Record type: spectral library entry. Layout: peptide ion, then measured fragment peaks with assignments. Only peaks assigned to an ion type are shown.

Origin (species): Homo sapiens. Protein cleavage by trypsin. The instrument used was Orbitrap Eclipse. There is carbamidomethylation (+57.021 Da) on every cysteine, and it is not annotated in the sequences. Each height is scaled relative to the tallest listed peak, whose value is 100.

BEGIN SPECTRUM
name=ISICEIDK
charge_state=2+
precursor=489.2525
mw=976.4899
│ mz │ Relative intensity % │ ion │
│ 777.380 │ 100 │ y6 │
│ 664.297 │ 81 │ y5 │
│ 173.128 │ 45 │ a2 │
│ 201.123 │ 34 │ b2 │
│ 518.192 │ 15 │ CEID internal │
│ 86.096 │ 14 │ imm(L/I) │
│ 504.267 │ 12 │ y4 │
│ 183.112 │ 8 │ b2-H2O │
│ 147.113 │ 7 │ y1 │
│ 389.194 │ 7 │ y6^2+ │
│ 296.197 │ 6 │ b3-H2O │
│ 274.122 │ 5 │ IC internal │
│ 647.273 │ 4 │ y5-NH3 │
│ 603.281 │ 3 │ b5 │
│ 480.248 │ 3 │ precursor-H2O^2+ │
│ 129.102 │ 3 │ y1-H2O │
│ 133.043 │ 3 │ imm(C(cam)) │
│ 646.291 │ 3 │ y5-H2O │
│ 130.086 │ 2 │ y1-NH3 │
│ 358.161 │ 2 │ EID internal │
│ 332.649 │ 2 │ y5^2+ │
END SPECTRUM
ID confidence: 0.95